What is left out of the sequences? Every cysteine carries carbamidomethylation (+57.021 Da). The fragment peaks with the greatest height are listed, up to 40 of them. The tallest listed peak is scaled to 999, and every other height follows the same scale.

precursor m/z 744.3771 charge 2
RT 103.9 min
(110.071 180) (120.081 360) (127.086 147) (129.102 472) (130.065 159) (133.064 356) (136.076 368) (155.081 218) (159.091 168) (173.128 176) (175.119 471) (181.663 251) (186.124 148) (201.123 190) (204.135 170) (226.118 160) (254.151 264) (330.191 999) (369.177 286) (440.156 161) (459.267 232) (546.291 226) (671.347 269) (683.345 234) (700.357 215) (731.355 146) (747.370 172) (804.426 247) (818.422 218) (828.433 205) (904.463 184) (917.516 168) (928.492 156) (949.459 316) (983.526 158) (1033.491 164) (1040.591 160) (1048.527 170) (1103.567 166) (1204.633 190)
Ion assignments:
y1 +R: 175.119
y5: 459.267
y7 +PD: 671.347
y8 +F: 818.422
y9 +M: 949.459
y10 +V: 1048.527
y12 +GV: 1204.633
internal PGV: 254.151
imm F: 120.081
imm W: 159.091
Call: WPGVVMFPDAGGVR
Assignment confidence: very high, 99%
Other candidates: nothing close
Mods: none; Formula: C69H102N18O17S; Precursor error: +0.4 ppm; Intensity explained: 27%; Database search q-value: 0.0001; Taxon: Mycobacterium tuberculosis; Order taken from the database: W1-P2, G3-V4, P8-D9, A10-V13

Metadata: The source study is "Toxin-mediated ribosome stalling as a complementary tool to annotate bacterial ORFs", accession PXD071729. Derived from Mycobacterium tuberculosis H37Rv. Protease used: trypsin. For these measurements the instrument was Orbitrap Eclipse.